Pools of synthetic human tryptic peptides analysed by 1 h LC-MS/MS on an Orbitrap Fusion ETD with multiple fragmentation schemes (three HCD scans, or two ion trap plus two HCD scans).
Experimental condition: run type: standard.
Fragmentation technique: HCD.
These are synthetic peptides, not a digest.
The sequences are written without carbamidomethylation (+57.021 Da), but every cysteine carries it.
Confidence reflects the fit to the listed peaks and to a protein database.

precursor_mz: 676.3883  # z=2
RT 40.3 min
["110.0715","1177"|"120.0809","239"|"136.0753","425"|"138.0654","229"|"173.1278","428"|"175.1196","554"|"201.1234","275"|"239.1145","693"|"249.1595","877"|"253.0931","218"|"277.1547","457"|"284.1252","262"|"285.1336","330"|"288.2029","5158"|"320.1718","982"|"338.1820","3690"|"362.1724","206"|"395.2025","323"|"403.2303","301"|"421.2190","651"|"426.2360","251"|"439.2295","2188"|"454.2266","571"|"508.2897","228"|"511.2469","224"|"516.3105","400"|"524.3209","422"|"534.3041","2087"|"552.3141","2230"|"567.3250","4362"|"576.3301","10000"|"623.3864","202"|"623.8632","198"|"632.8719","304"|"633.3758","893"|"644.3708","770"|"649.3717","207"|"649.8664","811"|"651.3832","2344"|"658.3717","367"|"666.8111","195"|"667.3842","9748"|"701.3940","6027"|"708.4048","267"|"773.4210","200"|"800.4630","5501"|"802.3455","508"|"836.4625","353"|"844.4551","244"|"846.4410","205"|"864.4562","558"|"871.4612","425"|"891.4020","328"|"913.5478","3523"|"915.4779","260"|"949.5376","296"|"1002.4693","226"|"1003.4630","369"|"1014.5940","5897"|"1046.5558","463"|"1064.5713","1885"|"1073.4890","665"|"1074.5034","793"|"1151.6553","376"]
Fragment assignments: 175.1196 (y1), 288.2029 (y2), 403.2303 (y3), 516.3105 (y4), 644.3708 (y5), 701.3940 (y6), 800.4630 (y7), 913.5478 (y8), 1014.5940 (y9), 1151.6553 (y10), 576.3301 (y10^2+), 632.8719 (y11^2+), 201.1234 (b2), 338.1820 (b3), 439.2295 (b4), 552.3141 (b5), 651.3832 (b6), 708.4048 (b7), 836.4625 (b8), 949.5376 (b9), 1064.5713 (b10), 567.3250 (y10-H2O^2+), 623.8632 (y11-H2O^2+), 320.1718 (b3-H2O), 421.2190 (b4-H2O), 534.3041 (b5-H2O), 633.3758 (b6-H2O), 1046.5558 (b10-H2O), 173.1278 (a2), 524.3209 (a5), 623.3864 (a6), 667.3842 (prec-H2O^2+), 239.1145 (int(HT)), 110.0715 (imm(H))
Candidates, best first:
  SLHTLVGQLDLR (99%)
Modifications: none
Precursor error: +0.1 ppm
Intensity explained: 87%
Cleavages seen: 11 of 11